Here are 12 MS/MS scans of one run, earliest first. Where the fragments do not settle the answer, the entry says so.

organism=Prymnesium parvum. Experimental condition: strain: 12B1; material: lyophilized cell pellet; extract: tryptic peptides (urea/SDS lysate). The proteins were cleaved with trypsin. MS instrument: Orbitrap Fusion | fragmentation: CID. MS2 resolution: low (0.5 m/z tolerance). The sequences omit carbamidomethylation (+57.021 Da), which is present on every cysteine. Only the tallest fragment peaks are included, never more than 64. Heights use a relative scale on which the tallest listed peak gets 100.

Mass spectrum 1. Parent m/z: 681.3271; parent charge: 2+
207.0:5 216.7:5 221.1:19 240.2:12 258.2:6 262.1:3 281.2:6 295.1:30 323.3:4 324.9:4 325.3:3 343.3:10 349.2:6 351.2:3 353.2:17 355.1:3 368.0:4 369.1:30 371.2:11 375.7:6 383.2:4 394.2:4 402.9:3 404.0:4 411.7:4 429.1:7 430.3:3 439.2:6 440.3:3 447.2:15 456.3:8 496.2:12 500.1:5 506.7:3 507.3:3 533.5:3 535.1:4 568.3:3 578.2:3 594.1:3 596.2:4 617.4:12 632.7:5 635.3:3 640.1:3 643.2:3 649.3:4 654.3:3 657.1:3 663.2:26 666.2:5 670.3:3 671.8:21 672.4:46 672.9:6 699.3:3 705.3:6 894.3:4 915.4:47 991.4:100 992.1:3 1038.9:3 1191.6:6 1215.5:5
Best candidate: VASLPGENSSSGEK (0.99)
Matched intensity: 37%
Peak identities:
ion	m/z
b3-H2O	240.2
a4	343.3
b4-H2O	353.2
b4	371.2
y10++	496.2
y6	594.1
b7	654.3
precursor-H2O++	672.4
y9	894.3
y10	991.4
y12	1191.6
b13	1215.5

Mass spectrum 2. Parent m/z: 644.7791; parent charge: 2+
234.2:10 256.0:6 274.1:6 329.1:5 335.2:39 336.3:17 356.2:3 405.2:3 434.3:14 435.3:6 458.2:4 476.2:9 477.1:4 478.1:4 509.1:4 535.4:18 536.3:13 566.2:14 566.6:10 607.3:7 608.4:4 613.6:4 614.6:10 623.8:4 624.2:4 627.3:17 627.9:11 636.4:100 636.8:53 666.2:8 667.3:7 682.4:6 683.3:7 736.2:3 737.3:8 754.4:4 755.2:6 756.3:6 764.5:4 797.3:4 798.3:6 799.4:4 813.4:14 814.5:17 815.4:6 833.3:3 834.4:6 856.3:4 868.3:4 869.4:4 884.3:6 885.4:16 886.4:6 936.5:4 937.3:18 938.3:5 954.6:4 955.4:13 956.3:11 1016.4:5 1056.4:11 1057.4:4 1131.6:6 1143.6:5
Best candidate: GTDMAMM[+15.9949]TVTSK (0.80); or GTDMAM[+15.9949]MTVTSK (0.15)
Peak identities, taking the likeliest candidate:
ion	m/z
y2	234.2
b3	274.1
y3	335.2
b4	405.2
y4	434.3
y4 iso1	435.3
b5-H2O	458.2
b5	476.2
y5	535.4
b6	607.3
y6	682.4
b7-H2O	736.2
b7	754.4
y7	813.4
b9-H2O	936.5

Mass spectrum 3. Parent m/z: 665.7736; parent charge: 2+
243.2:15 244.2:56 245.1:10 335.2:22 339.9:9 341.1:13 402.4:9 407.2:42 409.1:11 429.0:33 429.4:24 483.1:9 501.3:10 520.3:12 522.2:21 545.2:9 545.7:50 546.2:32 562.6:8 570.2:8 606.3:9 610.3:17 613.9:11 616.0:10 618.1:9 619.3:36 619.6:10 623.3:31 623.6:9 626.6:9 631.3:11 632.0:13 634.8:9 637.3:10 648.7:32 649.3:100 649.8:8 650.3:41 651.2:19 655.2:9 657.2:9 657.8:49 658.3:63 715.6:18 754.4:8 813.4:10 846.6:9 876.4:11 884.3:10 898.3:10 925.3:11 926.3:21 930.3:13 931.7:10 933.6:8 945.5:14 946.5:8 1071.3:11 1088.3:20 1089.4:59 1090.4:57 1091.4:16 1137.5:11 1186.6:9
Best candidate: LECMM[+15.9949]QDYPK (0.60); or LECM[+15.9949]MQDYPK (0.30)
Peak identities, taking the likeliest candidate:
ion	m/z
b2	243.2
y2	244.2
y3	407.2
y4	522.2
y5	650.3
y5 iso1	651.2
precursor-NH3++	657.8
y8	1088.3

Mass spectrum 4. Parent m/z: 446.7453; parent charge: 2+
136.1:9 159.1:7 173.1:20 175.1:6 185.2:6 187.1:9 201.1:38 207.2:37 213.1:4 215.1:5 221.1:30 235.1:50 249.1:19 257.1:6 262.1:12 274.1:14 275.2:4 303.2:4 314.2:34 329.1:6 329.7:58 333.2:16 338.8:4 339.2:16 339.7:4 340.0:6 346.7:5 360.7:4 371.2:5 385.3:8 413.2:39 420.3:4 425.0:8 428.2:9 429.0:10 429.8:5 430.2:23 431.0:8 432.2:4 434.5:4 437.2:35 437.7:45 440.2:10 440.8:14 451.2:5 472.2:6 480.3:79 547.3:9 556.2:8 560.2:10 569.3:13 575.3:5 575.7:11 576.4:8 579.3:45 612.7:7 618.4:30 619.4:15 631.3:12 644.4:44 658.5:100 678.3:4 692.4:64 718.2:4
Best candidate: AELVFASR (0.99)
Matched intensity: 38%
Peak identities:
ion	m/z
a2	173.1
y1	175.1
b2	201.1
y2	262.1
b3	314.2
y3	333.2
y6++	346.7
a4	385.3
b4	413.2
precursor-H2O++	437.7
y4	480.3
b5	560.2
y5	579.3
b6	631.3
y6	692.4
b7	718.2

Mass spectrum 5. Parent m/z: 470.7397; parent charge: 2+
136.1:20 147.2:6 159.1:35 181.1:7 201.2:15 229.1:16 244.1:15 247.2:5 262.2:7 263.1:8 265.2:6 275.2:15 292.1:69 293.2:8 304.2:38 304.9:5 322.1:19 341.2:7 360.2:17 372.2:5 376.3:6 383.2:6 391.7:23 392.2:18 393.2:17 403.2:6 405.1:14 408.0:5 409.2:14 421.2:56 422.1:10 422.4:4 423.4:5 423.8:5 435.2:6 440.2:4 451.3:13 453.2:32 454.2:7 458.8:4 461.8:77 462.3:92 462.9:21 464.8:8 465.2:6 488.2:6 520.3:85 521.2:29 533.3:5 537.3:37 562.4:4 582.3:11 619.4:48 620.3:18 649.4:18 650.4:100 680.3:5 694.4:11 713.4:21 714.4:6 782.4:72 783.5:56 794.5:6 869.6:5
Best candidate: ASYVPFEK (0.99)
Matched intensity: 43%
Peak identities:
ion	m/z
immonium Y	136.1
y1	147.2
b2	159.1
b3-H2O	304.2
b3	322.1
y6++	391.7
b4-H2O	403.2
y3-H2O	405.1
b4	421.2
b4 iso1	422.1
y7++	435.2
precursor-H2O++	461.8
y4	520.3
y4 iso1	521.2
y5	619.4
y5 iso1	620.3
y6	782.4
b7	794.5
y7	869.6

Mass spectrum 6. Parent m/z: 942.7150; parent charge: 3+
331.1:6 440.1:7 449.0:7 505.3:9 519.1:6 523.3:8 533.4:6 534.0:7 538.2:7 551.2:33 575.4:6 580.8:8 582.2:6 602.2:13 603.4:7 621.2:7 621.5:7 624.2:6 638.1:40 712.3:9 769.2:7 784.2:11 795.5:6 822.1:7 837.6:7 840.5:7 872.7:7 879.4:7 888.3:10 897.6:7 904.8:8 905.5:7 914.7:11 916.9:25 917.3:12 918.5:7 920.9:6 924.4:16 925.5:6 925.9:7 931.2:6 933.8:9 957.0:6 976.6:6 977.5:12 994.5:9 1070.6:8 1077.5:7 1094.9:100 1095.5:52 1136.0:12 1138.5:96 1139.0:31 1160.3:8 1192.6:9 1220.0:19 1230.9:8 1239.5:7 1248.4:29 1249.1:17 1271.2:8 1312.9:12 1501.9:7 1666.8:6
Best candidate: SNEGYSPCVGGDSAGIDGNGYCAPEHR (0.90)
Matched intensity: 54%
Peak identities:
ion	m/z
b3	331.1
a5	523.3
y4	538.2
b5	551.2
y10++	580.8
b6-NH3	621.2
b6	638.1
y6	769.2
y17-H2O++	879.4
y17++	888.3
y18++	916.9
b9-NH3	977.5
b9	994.5
y21++	1094.9
b23-H2O++	1136.0
y22++	1138.5
y10	1160.3
y23++	1220.0
y24-H2O++	1239.5
y24++	1248.4
y25++	1312.9
b17	1666.8

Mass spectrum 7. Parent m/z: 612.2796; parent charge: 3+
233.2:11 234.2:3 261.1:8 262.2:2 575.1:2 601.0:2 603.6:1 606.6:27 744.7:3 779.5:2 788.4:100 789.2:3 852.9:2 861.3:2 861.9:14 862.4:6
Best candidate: IFSNCMEEKYDAVTK (0.60)
Peak identities:
ion	m/z
a2	233.2
b2	261.1
precursor-H2O+++	606.6
y14++	861.9

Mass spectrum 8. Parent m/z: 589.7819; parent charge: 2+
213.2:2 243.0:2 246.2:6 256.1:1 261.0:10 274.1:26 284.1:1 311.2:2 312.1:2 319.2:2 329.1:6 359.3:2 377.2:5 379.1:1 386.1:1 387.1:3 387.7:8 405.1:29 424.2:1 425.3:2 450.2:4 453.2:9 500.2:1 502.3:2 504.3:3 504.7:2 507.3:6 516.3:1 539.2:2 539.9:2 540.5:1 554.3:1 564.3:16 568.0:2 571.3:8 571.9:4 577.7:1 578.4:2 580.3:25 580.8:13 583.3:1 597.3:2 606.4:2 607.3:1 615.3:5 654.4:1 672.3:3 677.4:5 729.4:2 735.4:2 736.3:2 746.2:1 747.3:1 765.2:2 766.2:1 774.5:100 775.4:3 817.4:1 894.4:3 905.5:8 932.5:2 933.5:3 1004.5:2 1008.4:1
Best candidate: SGEMPLGGGFAR (0.99)
Matched intensity: 67%
Peak identities:
ion	m/z
b3	274.1
a4	377.2
b4-H2O	387.1
y8++	387.7
b4	405.1
y4	450.2
y9++	453.2
b5	502.3
y5	507.3
y6	564.3
precursor-H2O++	580.8
b6	615.3
b7	672.3
y7	677.4
y8	774.5
y8 iso1	775.4
y9	905.5
b10	933.5

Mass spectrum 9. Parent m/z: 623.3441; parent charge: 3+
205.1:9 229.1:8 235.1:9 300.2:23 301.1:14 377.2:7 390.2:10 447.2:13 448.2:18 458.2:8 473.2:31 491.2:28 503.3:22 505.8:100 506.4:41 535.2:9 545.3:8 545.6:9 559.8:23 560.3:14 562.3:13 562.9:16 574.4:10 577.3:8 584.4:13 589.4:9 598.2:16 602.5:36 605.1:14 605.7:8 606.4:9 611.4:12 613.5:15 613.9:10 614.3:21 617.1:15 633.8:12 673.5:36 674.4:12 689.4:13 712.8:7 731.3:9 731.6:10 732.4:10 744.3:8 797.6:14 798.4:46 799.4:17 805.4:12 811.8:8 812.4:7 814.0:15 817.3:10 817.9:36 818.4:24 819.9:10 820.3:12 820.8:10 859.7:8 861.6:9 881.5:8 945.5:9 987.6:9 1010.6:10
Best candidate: LQELHLFGADAAVITAAK (0.99)
Matched intensity: 21%
Peak identities:
ion	m/z
y4	390.2
y5	503.3
b10++	562.9
b11++	598.2
y6	602.5
b12++	633.8
y7	673.5
y7 iso1	674.4
y8	744.3
y16++	814.0
y9	859.7
b17++	861.6
b7	881.5
y11	987.6

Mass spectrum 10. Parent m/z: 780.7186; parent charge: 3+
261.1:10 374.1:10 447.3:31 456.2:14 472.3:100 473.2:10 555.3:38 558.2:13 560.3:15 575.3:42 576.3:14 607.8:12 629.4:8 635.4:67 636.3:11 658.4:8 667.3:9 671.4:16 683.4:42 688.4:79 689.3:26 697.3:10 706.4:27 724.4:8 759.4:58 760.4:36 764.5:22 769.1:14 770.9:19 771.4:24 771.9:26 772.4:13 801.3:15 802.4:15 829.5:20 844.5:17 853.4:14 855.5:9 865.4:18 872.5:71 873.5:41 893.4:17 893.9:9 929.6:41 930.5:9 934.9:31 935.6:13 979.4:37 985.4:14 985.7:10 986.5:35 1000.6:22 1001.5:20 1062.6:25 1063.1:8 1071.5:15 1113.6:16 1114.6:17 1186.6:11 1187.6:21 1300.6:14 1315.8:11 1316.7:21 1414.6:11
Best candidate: VVADAVQVFGGNGFNTEYPVEK (0.99)
Matched intensity: 43%
Peak identities:
ion	m/z
b5	456.2
y4	472.3
y4 iso1	473.2
b6	555.3
b13++	607.8
y5	635.4
y5 iso1	636.3
b7	683.4
y13++	706.4
y6	764.5
y14-H2O++	770.9
y15++	829.5
b17-H2O++	844.5
b17++	853.4
y7	865.4
y16++	893.4
b9	929.6
b9 iso1	930.5
b18++	934.9
y8	979.4
b10	986.5
y20-H2O++	1062.6
y20++	1071.5

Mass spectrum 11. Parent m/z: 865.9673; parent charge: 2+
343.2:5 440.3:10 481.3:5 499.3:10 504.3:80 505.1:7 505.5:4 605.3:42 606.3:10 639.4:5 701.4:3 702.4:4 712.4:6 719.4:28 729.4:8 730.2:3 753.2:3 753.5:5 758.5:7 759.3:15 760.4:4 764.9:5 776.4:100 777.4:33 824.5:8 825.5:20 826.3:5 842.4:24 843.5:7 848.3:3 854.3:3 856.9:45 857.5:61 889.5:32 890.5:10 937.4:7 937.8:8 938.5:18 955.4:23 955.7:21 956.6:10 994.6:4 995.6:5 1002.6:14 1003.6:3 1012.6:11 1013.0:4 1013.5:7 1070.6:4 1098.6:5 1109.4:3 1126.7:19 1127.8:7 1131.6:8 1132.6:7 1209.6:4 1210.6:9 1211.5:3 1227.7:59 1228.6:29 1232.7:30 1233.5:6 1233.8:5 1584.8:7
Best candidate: IANSITELIGNTPM[+15.9949]LK (0.99)
Matched intensity: 81%
Peak identities:
ion	m/z
b5-H2O	481.3
b5	499.3
y4	504.3
y4 iso1	505.1
y5	605.3
y5 iso1	606.3
y6-NH3	702.4
b7-NH3	712.4
y6	719.4
b7	729.4
b7 iso1	730.2
y7-H2O	758.5
y7-NH3	759.3
y7-NH3 iso1	760.4
y14-H2O++	764.9
y7	776.4
y7 iso1	777.4
b8-H2O	824.5
b8-NH3	825.5
b8	842.4
b8 iso1	843.5
precursor-H2O++	856.9
y8	889.5
y8 iso1	890.5
b9-NH3	938.5
b9	955.4
b10-H2O	994.6
b10-NH3	995.6
y9	1002.6
y9 iso1	1003.6
b10	1012.6
a11	1098.6
b11	1126.7
b11 iso1	1127.8
y10	1131.6
y10 iso1	1132.6
b12-H2O	1209.6
b12-NH3	1210.6
b12-NH3 iso1	1211.5
b12	1227.7
b12 iso1	1228.6
y11	1232.7
y11 iso1	1233.5
b15	1584.8

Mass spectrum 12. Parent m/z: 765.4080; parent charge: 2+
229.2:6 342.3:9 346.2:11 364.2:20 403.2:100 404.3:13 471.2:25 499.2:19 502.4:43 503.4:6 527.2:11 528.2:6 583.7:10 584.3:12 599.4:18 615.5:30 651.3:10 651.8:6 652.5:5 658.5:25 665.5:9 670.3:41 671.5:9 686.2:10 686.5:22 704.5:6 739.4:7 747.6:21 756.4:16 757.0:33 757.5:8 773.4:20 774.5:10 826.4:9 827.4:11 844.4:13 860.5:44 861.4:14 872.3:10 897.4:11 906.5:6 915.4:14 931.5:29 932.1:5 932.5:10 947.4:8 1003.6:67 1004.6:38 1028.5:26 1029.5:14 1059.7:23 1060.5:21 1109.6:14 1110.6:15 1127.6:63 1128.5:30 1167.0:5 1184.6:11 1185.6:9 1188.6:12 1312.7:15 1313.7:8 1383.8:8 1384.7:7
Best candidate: DLLEQASSALVGQAK (0.99)
Matched intensity: 66%
Peak identities:
ion	m/z
b2	229.2
b3	342.3
y3	346.2
y4	403.2
y4 iso1	404.3
b4	471.2
y5	502.4
y5 iso1	503.4
b5	599.4
y6	615.5
y13++	651.3
b6	670.3
y7	686.5
b7-H2O	739.4
y8	773.4
y8 iso1	774.5
b8-H2O	826.4
b8-NH3	827.4
b8	844.4
y9	860.5
y9 iso1	861.4
b9-H2O	897.4
b9	915.4
y10	931.5
b10	1028.5
b10 iso1	1029.5
y11	1059.7
b11-H2O	1109.6
b11-NH3	1110.6
b11	1127.6
b11 iso1	1128.5
b12	1184.6
b12 iso1	1185.6
y12	1188.6
b13	1312.7
b13 iso1	1313.7
b14	1383.8
b14 iso1	1384.7